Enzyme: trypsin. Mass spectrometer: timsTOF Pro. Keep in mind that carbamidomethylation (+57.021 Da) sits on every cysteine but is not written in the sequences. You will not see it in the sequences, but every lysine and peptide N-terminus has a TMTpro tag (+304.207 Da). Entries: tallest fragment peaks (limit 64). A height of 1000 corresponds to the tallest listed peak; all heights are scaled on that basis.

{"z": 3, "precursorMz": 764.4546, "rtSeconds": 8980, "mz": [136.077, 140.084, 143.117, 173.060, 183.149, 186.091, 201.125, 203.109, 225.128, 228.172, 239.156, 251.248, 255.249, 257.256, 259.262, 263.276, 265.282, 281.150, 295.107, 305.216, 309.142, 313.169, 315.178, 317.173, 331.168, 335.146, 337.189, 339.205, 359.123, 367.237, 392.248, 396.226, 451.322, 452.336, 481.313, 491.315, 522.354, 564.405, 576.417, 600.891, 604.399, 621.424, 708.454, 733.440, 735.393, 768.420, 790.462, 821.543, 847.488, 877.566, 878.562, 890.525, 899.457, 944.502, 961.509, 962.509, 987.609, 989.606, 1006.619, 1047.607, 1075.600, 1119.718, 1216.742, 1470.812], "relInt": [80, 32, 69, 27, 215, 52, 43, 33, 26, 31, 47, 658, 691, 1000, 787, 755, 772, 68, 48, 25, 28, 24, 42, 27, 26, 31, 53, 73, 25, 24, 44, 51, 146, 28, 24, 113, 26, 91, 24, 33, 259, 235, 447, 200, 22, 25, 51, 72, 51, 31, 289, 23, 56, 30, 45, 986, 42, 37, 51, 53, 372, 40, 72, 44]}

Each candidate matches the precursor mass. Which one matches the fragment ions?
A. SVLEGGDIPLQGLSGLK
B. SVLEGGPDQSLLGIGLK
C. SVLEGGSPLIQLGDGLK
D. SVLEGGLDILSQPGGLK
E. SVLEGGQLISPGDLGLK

Answer: A
Matched fragment ions of the b and y series: 18 for A, 9 for B, 9 for C, 11 for D and 9 for E.

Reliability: 0.99
Peak labels: 305.216 (intact tag), 339.205 (int. PLQ), 392.248 (b1), 396.226 (int. PLQG), 451.322 (y1), 491.315 (b2), 564.405 (y2), 604.399 (b3), 621.424 (y3), 708.454 (y4), 733.440 (b4), 790.462 (b5), 821.543 (y5), 847.488 (b6), 878.562 (y6), 944.502 (b7-H2O), 962.509 (b7), 989.606 (y7-NH3), 1006.619 (y7), 1047.607 (a8), 1075.600 (b8), 1119.718 (y8), 1216.742 (y9), 1470.812 (b12)